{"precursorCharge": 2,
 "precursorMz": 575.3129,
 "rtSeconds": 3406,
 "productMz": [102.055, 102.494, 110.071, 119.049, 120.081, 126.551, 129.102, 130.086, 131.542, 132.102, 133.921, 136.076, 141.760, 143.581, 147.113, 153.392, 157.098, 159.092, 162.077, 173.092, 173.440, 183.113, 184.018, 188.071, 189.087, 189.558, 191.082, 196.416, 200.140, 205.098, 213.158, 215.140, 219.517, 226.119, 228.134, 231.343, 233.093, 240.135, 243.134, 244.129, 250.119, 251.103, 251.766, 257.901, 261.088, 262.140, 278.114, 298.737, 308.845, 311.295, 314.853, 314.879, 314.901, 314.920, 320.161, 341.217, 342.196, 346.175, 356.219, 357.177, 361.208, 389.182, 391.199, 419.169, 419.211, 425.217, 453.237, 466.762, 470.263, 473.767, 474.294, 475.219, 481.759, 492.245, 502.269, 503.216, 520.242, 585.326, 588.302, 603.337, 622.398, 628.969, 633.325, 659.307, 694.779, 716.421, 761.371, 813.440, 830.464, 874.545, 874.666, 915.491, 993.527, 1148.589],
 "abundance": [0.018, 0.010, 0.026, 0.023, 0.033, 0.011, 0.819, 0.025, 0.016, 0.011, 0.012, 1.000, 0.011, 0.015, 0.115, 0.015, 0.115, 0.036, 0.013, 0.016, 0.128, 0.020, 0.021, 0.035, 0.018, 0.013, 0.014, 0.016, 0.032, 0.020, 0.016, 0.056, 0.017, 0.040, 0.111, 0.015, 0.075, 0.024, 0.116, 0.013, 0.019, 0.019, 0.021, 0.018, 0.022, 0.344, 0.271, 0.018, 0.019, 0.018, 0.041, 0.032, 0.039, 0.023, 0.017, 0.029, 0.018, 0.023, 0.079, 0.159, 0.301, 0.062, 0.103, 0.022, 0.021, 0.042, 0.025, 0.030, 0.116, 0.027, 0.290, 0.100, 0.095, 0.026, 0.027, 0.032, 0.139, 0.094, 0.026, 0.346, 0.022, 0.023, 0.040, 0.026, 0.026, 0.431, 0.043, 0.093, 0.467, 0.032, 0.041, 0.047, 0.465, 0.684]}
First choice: GVYNLEIVDK
P(correct): 0.99
Modifications: none; Formula: C52H84N12O17; Calculated mass: 1148.6077 Da; Mass error: +3.0 ppm; Share of listed intensity explained: 71%; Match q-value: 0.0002; Organism: Homo sapiens; Observed mass: 1148.611 Da
Marked peaks:
102.055: imm(E)
129.102: a(2)+
130.086: y(1)-NH3+
136.076: imm(Y)
147.113: y(1)+
157.098: b(2)+
200.140: NL-CO internal
215.140: LE-CO internal
228.134: NL internal
243.134: LE internal
244.129: y(2)-H2O+
250.119: YN-CO internal
262.140: y(2)+
278.114: YN internal
320.161: b(3)+
356.219: LEI internal
357.177: NLE internal
361.208: y(3)+
391.199: YNL internal
470.263: NLEI internal
474.294: y(4)+
520.242: YNLE internal
585.326: y(5)-H2O+
603.337: y(5)+
659.307: b(6)-NH3+
716.421: y(6)+
813.440: y(7)-NH3+
830.464: y(7)+
993.527: y(8)+

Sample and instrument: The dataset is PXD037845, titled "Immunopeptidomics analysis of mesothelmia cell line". The biological source of the sample is Homo sapiens. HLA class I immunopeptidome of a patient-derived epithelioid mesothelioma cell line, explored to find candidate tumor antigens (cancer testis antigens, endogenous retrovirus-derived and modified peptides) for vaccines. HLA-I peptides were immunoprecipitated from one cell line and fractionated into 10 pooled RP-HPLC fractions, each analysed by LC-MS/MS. The peptides under study were measured in the absence of a protease digestion step. Instrument for these spectra: Orbitrap Fusion.